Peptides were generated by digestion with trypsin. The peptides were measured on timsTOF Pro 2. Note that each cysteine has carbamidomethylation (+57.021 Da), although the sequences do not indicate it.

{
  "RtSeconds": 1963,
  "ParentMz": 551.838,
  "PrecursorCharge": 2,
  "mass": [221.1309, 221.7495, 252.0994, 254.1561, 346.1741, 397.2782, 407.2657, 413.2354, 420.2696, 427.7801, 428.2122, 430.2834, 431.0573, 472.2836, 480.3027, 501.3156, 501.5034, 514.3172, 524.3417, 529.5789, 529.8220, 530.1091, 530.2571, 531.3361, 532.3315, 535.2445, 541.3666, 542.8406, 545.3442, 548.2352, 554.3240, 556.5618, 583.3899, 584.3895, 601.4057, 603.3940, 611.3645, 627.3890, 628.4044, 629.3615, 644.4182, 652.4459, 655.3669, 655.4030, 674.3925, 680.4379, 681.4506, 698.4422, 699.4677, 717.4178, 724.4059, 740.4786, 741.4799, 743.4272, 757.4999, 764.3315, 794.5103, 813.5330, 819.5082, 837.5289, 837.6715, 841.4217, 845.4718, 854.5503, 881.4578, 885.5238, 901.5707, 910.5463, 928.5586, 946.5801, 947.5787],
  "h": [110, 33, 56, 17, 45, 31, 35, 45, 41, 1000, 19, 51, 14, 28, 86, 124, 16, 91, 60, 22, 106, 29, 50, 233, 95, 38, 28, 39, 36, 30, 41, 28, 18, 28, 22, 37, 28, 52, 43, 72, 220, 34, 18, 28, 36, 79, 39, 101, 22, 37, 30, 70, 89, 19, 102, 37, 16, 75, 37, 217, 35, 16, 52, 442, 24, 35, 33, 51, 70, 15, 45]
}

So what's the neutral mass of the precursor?
A neutral mass of 1101.661 Da follows from (m/z − 1.00728) × 2.

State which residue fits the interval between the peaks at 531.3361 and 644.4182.
The peaks are 113.0821 apart, matching leucine or isoleucine (L/I) with residue mass 113.0841.

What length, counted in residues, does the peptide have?
Length: 9 residues.

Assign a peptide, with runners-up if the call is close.
1) TFPLITVRR | 99%

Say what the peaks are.
y3 (430.2834), y4 (531.3361), y5 (644.4182), y6 (757.4999), y7 (854.5503), y7²⁺ (427.7801), y8²⁺ (501.3156), b3 (346.1741), b8 (928.5586), y5-NH3 (627.3890), y6-NH3 (740.4786), y7-NH3 (837.5289), b5-H2O (554.3240), b8-H2O (910.5463), a2 (221.1309), PLITV internal (524.3417), PLITVR internal (680.4379)

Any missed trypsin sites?
After R8; 1 in total.